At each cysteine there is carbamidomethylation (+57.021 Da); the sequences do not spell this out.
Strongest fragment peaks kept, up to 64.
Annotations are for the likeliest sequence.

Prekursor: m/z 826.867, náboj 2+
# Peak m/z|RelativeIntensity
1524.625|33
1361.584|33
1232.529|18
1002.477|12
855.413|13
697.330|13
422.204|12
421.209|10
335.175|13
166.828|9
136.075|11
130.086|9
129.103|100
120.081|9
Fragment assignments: 335.18 [y3] | 422.20 [y4] | 697.33 [y7] | 855.41 [y9] | 1002.48 [y10] | 1232.53 [y12] | 1361.58 [y13] | 1524.63 [y14] | 421.21 [b3] | 129.10 [y1-H2O] | 130.09 [y1-NH3] | 120.08 [F immonium] | 136.08 [Y immonium]
Peptide matches:
1) KYEDDFSAGAFSGMK [very strong]
Calculated mass: 1651.7188 Da
Share of listed intensity explained: 97%
Cleavages seen: 8 of 14
Observed mass: 1651.719 Da

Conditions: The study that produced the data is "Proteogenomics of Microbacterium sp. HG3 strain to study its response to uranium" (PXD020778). organism=Microbacterium sp. Sample conditions: strain: HG3. Protein cleavage by trypsin. Analysis was carried out on Q Exactive HF.